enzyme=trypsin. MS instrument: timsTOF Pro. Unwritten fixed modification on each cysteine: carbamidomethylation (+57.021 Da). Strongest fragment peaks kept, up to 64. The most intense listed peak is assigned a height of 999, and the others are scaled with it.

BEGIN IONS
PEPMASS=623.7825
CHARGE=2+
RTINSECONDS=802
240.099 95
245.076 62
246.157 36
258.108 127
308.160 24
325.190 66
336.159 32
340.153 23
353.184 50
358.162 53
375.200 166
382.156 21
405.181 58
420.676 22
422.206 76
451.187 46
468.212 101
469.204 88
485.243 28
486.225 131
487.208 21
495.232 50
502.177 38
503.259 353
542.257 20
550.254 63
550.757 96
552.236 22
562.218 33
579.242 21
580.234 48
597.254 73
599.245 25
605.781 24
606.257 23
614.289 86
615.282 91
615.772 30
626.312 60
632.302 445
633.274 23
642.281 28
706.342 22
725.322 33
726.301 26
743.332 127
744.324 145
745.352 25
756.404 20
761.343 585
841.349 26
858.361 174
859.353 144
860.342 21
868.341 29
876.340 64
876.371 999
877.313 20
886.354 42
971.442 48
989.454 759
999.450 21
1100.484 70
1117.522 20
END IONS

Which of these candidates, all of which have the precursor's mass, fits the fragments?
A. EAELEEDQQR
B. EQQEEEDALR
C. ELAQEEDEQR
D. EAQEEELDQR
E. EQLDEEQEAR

Answer E: EQLDEEQEAR. The b and y ion matches total 1 for A, 4 for B, 1 for C, 1 for D and 11 for E.

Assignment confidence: secure
Peak identities:
- y7, 876.37
- y8, 989.45
- y6, 761.34
- y5, 632.30
- y4, 503.26
- y7-H2O, 858.36
- y3, 375.20
- y6-NH3, 744.32
- y7-NH3, 859.35
- b4, 486.23
- b2, 258.11
- y6-H2O, 743.33
- b4-H2O, 468.21
- y9-NH3^2+, 550.76
- b2-H2O, 240.10
- y5-NH3, 615.28
- y5-H2O, 614.29
- b5-H2O, 597.25
- y9-NH3, 1100.48
- y9-H2O^2+, 550.25
- int DE, 245.08
- int LDE, 358.16
- y8^2+, 495.23
- b3-H2O, 353.18
- y8-H2O, 971.44
- int DEEQ, 502.18
- y2, 246.16
- y4-H2O, 485.24
- b6-H2O, 726.30
- int LDE-H2O, 340.15
- int LDEE, 487.21
- y9, 1117.52